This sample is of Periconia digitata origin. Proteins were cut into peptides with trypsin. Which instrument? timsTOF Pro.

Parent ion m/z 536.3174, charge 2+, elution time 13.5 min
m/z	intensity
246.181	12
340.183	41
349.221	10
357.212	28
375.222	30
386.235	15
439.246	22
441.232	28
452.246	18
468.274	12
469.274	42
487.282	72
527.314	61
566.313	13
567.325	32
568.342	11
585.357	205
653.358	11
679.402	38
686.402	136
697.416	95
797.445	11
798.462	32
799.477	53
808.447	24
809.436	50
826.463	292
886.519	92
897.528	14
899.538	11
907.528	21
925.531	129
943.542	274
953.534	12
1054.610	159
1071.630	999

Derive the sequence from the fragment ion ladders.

In neutral form, the 2+ precursor at m/z 536.3174 has a mass of 1070.620 Da.

y ladder, starting at 19.018 for water plus a proton, read from the C-terminus:
y2 246.181: +227.163 = possibly K + V (order not shown)
y3 375.222: +129.041 = E
y5 585.357: +210.135 = possibly L/I + P (order not shown)
y6 686.402: +101.045 = T
y7 799.477: +113.075 = L/I
y8 886.519: +87.042 = S
y9 943.542: +57.023 = G
Step from the last y ion to MH+: 128.09 = K

For the b series, read from the N-terminus and start from a proton (1.007):
b 386.235: +385.228 = residues left unassigned
b 487.282: +101.047 = T
b 697.416: +210.134 = possibly L/I + P (order not shown)
b 826.463: +129.047 = E
b 925.531: +99.068 = V
From the final b ion to the whole peptide (MH+ minus water): 128.09 = K

From these steps alone: KGSLT[210.134]EVK. L is written for L/I.

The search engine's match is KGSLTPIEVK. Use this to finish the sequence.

PI weighs 210.137, for the gap of 210.134.
Total: 1070.634 Da calculated, 1070.620 Da from the precursor.

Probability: 99%
Matched peaks: y2+ (246.181); int(PIE) (340.183); b7++ (349.221); y3-H2O+ (357.212); y3+ (375.222); b4+ (386.235); int(TPIE) (441.232); b5-H2O+ (469.274); b5+ (487.282); parent-H2O++ (527.314); y5-NH3+ (568.342); y5+ (585.357); b7-H2O+ (679.402); y6+ (686.402); b7+ (697.416); a8+ (798.462); y7+ (799.477); b8-H2O+ (808.447); b8-NH3+ (809.436); b8+ (826.463); y8+ (886.519); b9-H2O+ (907.528); b9+ (925.531); y9+ (943.542); parent+ (1071.630)